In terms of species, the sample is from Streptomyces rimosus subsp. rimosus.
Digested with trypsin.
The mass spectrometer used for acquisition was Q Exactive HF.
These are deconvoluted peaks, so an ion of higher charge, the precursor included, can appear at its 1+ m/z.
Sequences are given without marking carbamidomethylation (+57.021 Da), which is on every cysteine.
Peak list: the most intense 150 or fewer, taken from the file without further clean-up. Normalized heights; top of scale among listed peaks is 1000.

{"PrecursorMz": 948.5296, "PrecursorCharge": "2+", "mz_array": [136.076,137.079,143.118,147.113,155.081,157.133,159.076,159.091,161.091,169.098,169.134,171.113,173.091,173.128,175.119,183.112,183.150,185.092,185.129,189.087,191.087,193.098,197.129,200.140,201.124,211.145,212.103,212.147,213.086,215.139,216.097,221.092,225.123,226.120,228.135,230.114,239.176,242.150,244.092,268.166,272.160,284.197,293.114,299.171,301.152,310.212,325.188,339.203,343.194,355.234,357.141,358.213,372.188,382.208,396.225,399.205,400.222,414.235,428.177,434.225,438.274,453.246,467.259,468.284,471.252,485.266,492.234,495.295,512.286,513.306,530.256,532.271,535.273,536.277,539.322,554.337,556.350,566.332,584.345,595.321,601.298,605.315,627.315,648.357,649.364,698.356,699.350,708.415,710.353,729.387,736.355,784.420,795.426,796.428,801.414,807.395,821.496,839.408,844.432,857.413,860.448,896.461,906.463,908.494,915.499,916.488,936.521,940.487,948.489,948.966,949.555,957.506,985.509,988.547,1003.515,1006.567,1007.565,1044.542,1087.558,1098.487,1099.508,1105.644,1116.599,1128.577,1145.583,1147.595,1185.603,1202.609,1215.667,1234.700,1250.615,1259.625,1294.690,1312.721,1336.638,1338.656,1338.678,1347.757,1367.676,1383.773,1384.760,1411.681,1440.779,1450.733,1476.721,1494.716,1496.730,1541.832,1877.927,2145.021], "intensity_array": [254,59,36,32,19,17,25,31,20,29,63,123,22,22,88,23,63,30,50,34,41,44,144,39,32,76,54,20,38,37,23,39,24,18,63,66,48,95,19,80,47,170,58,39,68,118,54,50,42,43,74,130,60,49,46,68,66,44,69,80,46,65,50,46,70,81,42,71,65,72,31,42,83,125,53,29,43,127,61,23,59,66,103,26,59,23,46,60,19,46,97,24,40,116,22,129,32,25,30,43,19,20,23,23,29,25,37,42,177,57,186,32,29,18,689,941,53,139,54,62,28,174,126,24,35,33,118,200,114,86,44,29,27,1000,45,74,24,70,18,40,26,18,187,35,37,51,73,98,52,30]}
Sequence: VALATGAPVIPVAMIDTEK
Probability: 99%
Mods: none | Molecular formula: C85H146N20O26S | Theoretical neutral mass: 1895.0438 Da | Matched intensity: 36% | Protein match: 1-acyl-sn-glycerol-3-phosphate acyltransferase (plsC3, A0ABY3Z829) | Position in protein: 139-157 | Protein's organism: Streptomyces rimosus | Neutral mass: 1895.045 Da | Stretches of unproven order: V1-A2, D16-E18
Labelled peaks: a2 (143.118), y1 (147.113), b2 (171.113), internal ATG-H2O (212.103), internal GAP (226.120), internal ATG (230.114), internal APV (268.166), b3 (284.197), internal ATGA (301.152), internal PVI (310.212), internal GAPV (325.188), b4 (355.234), internal PVAM (399.205), b5-H2O (438.274), y4 (492.234), b6-H2O (495.295), b6 (513.306), a7 (556.350), b7-H2O (566.332), b7 (584.345), y5 (605.315), internal PVAMID (627.315), y12-NH3^2+ (648.357), y6 (736.355), y7 (807.395), y8 (906.463), y9-H2O (985.509), y9 (1003.515), y10 (1116.599), y11 (1215.667), y12 (1312.721), y14 (1440.779), y15 (1541.832)